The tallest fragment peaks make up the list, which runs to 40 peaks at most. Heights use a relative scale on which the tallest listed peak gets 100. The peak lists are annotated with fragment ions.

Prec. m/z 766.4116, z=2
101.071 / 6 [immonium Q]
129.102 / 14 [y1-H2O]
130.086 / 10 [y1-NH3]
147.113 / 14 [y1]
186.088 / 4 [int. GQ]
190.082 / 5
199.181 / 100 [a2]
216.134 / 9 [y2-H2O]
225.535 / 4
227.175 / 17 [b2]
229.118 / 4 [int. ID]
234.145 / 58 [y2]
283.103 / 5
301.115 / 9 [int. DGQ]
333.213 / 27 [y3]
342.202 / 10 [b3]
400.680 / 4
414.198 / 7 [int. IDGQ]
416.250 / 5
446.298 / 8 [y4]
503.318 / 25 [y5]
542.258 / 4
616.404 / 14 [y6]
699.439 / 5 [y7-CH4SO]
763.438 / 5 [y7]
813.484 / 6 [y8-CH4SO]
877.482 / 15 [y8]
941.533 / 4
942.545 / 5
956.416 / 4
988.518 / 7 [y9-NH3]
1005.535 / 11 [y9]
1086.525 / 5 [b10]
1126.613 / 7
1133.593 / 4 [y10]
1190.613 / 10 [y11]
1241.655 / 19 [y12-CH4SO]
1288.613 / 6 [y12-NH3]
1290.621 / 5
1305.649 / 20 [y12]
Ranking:
1. LIDGQQNM(ox)LGLVSK (high)
PTMs: oxidation on M8
Theoretical neutral mass: 1530.8076 Da
Matched intensity: 90%
Cleavages seen: 12 of 13
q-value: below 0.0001
Measured neutral mass: 1530.809 Da

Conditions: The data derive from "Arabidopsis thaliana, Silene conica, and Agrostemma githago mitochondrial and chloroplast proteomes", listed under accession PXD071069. Recorded for this sample: organism: Arabidopsis thaliana; strain: Col-0; material: purified chloroplasts from rosette leaves; time: about 9 weeks after sowing; medium: potting mix, short day (10 h light); extract: PreOmics iST lysis, S-trap tryptic digest. The protease here was trypsin. Spectra from Q Exactive HF, fragmentation method HCD.